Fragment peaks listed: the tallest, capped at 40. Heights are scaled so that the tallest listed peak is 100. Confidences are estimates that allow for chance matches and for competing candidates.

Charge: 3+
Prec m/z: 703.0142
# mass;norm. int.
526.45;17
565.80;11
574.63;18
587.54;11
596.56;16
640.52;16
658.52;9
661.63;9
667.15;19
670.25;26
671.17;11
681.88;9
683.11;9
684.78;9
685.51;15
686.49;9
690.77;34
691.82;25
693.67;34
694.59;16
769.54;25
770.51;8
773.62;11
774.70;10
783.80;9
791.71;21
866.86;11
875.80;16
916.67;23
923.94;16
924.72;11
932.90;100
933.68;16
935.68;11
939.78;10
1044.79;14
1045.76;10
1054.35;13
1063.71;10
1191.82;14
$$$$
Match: KTPNSYMLQQFENPANPK, 99%
Mods: none; Precursor mass error: +0.2 ppm; Source protein: Cysteine synthase (SELMODRAFT_232271, D8RT31); Taxon: Selaginella moellendorffii; Precursor neutral mass: 2106.021 Da; Residues whose order the peaks leave open: K1-T2, P3-L8, P14-A15, P17-K18
Ions assigned: y5 at 526.45, b10++ at 596.56, y6 at 640.52, b11++ at 670.25, y7 at 769.54, y7 iso1 at 770.51, b13++ at 791.71, b15++ at 875.80, y8 at 916.67, b16++ at 932.90, b8 at 935.68, y16++ at 939.78, y9 at 1044.79, y9 iso1 at 1045.76, b9 at 1063.71, b10 at 1191.82

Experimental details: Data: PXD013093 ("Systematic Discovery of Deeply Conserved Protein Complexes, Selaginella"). Organism: Selaginella moellendorffii. Experimental condition: run type: fraction series; material: green tissue; extract: native protein extract, size exclusion chromatography; fraction: SEC fraction 26. Protein digestion was performed with trypsin. These spectra were measured on Orbitrap Fusion Lumos. Fragment masses are of low resolution, good to about 0.5 m/z.